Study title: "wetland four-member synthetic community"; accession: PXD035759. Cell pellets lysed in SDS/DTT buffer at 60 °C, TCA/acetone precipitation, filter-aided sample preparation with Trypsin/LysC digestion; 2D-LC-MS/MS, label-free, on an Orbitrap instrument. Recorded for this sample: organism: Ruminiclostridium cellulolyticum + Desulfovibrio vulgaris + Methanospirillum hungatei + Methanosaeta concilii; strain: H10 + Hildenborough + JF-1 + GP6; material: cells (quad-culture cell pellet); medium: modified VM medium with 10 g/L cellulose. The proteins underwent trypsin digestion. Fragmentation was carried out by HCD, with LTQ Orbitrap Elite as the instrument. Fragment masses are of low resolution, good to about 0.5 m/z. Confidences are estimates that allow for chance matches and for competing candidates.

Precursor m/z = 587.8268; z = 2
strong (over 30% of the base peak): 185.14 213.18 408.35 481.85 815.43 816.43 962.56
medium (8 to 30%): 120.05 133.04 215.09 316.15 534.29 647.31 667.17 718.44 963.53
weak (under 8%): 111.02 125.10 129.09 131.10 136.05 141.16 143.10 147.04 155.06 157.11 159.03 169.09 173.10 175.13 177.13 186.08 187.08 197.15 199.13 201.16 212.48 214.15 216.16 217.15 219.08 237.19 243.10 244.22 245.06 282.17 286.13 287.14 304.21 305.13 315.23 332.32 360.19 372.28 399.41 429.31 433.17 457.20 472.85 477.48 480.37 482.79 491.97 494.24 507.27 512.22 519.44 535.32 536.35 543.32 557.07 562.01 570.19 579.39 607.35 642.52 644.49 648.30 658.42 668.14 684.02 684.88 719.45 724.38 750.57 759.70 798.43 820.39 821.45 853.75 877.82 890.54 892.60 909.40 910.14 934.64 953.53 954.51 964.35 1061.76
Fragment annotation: y7 = 815.43 | y7++ = 408.35 | y8++ = 481.85 | b2 = 213.18 | a2 = 185.14 | y8 = 962.56 | y7 13C = 816.43 | imm F = 120.05 | y6 = 718.44 | y8 13C = 963.53 | y5 = 647.31 | y4 = 534.29 | y2 = 304.21 | y6 13C = 719.45 | b3 = 360.19 | y1 = 175.13 | y5 13C = 648.30 | y3 = 433.17 | y2-NH3 = 287.14 | b7-H2O = 724.38 | y7-NH3 = 798.43 | b4 = 457.20 | a4 = 429.31 | y4 13C = 535.32
Suggested sequence: LVFPALTEER 99%
Modifications: none | Explained intensity: 70% | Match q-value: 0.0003 | Taxon: Ruminiclostridium cellulolyticum | Observed mass: 1173.639 Da | Order not fixed by the main ion series: L1-V2